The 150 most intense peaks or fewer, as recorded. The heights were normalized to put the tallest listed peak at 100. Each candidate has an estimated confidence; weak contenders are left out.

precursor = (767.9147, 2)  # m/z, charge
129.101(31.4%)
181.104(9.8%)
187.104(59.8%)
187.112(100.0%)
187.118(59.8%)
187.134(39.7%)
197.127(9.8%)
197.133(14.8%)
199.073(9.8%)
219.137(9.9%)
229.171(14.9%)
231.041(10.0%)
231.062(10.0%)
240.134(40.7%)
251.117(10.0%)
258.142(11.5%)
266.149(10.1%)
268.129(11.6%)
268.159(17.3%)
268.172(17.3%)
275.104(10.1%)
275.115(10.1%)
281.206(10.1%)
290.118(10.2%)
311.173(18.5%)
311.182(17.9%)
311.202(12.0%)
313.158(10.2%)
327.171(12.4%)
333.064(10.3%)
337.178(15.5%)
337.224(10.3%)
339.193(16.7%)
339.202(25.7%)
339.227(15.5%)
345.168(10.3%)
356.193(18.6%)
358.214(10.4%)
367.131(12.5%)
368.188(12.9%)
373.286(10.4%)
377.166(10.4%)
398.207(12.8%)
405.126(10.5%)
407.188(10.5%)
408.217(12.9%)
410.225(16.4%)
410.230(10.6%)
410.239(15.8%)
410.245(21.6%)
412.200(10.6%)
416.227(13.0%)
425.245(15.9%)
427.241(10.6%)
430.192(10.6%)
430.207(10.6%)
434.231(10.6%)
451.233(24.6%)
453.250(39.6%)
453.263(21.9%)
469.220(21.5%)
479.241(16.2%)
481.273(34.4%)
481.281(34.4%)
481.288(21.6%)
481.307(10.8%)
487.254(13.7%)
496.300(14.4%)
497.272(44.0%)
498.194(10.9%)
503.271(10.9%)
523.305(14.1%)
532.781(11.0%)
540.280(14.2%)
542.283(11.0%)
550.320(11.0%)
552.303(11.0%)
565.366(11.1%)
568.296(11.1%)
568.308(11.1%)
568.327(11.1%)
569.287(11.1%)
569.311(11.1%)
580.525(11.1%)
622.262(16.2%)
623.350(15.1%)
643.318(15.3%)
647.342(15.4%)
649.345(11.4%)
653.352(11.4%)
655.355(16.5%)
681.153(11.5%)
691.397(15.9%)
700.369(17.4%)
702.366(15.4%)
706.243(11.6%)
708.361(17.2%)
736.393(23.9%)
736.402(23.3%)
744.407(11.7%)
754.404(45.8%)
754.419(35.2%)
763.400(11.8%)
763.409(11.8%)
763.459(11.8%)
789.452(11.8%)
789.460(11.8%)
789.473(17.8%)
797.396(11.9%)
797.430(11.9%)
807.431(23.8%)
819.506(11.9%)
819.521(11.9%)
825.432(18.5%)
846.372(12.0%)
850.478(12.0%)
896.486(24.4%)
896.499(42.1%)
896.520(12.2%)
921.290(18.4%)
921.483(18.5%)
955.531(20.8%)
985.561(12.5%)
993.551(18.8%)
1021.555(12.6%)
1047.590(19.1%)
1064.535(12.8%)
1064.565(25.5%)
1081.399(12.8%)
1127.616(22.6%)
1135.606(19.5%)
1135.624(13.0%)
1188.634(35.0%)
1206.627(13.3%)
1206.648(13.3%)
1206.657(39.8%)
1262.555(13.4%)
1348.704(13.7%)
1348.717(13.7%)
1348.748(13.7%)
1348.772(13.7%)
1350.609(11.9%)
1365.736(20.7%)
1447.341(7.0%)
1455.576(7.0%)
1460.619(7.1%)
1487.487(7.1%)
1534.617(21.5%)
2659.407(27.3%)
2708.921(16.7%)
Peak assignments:
y2 187.104
b3 240.134
y3 258.142
y4-H2O 311.173
a4 311.202
b4 339.202
b5 410.239
PAAAAA internal 453.250
b6 481.273
y7 542.283
b7 552.303
b8 653.352
b9-H2O 736.402
b9 754.404
b10-H2O 807.431
b10 825.432
b11 896.486
b12 993.551
b13 1064.565
b14 1135.606
b15-H2O 1188.634
b15 1206.648
b17 1348.717
Plausible peptides:
* AAPVAAATTAAPAAAAAPA | secure
Mods: none; Elemental formula: C67H111N19O22; Calculated mass: 1533.8151 Da; Precursor error: -0.2 ppm; Share of listed intensity explained: 21%; Bond coverage: 15 of 18; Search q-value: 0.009; Taxon: Homo sapiens

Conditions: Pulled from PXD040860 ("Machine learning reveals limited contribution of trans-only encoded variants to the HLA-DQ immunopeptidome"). Taxonomy: Homo sapiens. The sample: run type: fraction series; strain: IHW09060; material: HLA-homozygous B lymphoblastoid cells; medium: RPMI with 15% fetal bovine serum and sodium pyruvate; extract: HLA-DQ-bound peptides (SPVL3 antibody affinity eluate); fraction: RP-HPLC fraction 17. Proteolytic digestion was not part of the sample preparation. The data come from TripleTOF 5600.